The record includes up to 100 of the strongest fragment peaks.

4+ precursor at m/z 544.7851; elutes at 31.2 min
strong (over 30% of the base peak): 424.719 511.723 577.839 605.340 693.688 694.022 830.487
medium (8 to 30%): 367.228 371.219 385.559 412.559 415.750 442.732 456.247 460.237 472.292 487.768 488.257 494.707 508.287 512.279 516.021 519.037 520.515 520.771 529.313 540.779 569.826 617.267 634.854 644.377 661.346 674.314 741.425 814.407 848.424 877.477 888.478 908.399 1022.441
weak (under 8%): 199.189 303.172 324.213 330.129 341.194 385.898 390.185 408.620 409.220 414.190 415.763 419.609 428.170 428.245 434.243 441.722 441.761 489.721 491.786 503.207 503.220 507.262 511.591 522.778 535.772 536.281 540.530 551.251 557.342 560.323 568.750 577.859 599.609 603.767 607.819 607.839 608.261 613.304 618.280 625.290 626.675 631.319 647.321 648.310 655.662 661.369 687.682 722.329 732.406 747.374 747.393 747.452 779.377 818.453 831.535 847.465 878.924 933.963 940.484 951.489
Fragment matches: 409.22: y3 +SFR; 508.29: y4 +V; 605.34: y5 +P; 303.17: y5++; 367.23: y6++ +K; 830.49: y7 +P; 415.75: y7++; 472.29: y8++ +I; 529.31: y9++ +N; 577.84: y10++ +P; 385.56: y10+++; 634.85: y11++ +N; 814.41: y14++ +DDE; 878.92: y15++ +E; 661.35: y17+++ +PK; 693.69: y18+++ +P; 520.52: y18++++; 390.19: b7++; 908.40: b8 +E; 1022.44: b9 +N; 511.72: b9++; 617.27: b11++ +PN; 722.33: b13++ +IP; 933.96: y16-H2O++; 503.21: b9-NH3++; 551.25: b10-H2O++; 608.26: b11-H2O++; 540.53: parent-NH3++++; 694.02: y18+++ M+1
Interpretation: PPPKEDDENPNIPKPVSFR
Posterior probability: 0.90
Molecular formula: C97H150N26O31
Theoretical neutral mass: 2175.0960 Da
Mass error: +7.0 ppm
Backbone bonds with an ion: 14 of 18
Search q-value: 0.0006
Termini: one end was not made by the enzyme

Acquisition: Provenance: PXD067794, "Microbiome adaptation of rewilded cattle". The sample was prepared from Bos taurus. Sample conditions: material: feces; setting: rewilded free-ranging herd, forest and coastal foraging; extract: microbial cell protein, in-gel tryptic digest. The proteins underwent trypsin digestion. Instrument used: timsTOF Pro.